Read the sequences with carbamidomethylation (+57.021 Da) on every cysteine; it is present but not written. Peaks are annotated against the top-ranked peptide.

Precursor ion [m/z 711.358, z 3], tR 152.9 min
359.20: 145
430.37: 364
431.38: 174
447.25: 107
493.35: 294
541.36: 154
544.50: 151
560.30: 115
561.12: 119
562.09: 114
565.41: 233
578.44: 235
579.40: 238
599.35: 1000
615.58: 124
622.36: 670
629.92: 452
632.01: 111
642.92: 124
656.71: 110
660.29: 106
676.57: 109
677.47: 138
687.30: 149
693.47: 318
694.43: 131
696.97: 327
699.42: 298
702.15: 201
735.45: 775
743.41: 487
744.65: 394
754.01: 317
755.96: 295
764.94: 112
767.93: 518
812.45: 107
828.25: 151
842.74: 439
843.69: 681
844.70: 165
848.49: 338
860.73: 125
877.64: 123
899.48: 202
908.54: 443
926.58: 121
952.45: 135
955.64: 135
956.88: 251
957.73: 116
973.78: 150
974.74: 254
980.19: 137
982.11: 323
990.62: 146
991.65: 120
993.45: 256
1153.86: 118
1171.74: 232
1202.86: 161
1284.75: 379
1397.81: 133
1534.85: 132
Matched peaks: 735.45 (y5) | 622.36 (y4) | 1284.75 (b12) | 848.49 (y6) | 699.42 (b13^2+) | 755.96 (b14^2+) | 493.35 (y3) | 993.45 (b17^2+) | 974.74 (y16^2+) | 1171.74 (b11) | 541.36 (b5) | 1397.81 (b13) | 642.92 (b12^2+)
Matches:
1) ALEQVESALDDLIIEWCK, probability 0.90
Mods: only the fixed ones
Bond coverage: 8 of 17
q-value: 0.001
From protein: Uncharacterized protein YrvC (yrvC, O32046)
Precursor neutral mass: 2131.052 Da
Order taken from the database: A1-L2, E3-V5, E6-D11, W16-C17

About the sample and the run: The sample was sourced from Bacillus subtilis subsp. subtilis str. 168. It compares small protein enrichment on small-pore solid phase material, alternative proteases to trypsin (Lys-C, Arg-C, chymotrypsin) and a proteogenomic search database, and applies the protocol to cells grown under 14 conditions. Recorded for this sample: strain: 168 trp+; material: cells; extract: trypsin digest; method: LTQ Orbitrap Elite, CID. The proteins had been digested by trypsin. The method of fragmentation was CID. Fragments were measured at unit resolution, so match them within 0.5 m/z.